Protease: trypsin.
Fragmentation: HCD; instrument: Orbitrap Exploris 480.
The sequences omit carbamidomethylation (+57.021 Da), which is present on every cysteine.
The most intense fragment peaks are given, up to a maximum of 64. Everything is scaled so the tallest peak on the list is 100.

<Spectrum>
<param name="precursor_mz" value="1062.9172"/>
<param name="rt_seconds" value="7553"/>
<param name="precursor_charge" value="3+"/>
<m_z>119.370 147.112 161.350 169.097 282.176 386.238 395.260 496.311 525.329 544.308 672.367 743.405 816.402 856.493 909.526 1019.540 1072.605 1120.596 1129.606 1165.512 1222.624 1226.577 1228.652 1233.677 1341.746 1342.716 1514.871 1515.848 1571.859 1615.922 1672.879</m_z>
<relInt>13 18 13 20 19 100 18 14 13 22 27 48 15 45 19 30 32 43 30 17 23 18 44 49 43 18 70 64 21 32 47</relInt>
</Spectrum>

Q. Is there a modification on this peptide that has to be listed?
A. No reportable modification.

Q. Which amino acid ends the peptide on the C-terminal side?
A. K, that is, lysine.

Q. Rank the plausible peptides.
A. GRVPALVTDYGVLTETPAILTYIAQSAPAAK (high, 99%)

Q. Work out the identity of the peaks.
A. y1 (147.11); internal PA (169.10); y4 (386.24); internal PAILT (496.31); y6 (544.31); y7 (672.37); y8 (743.41); y9 (856.49); b9 (909.53); y10 (1019.54); y11 (1120.60); b11 (1129.61); b12 (1228.65); y12 (1233.68); b13 (1341.75); y15 (1514.87); b15 (1571.86); y16 (1615.92); b16 (1672.88)

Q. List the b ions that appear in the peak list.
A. b9, b11, b12, b13, b15 and b16.

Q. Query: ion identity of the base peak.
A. Ion: y4. m/z: 386.238. Corresponds to the last 4 residues (PAAK), charge 1+.

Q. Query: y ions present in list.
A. y1, y4, y6, y7, y8, y9, y10, y11, y12, y15 and y16.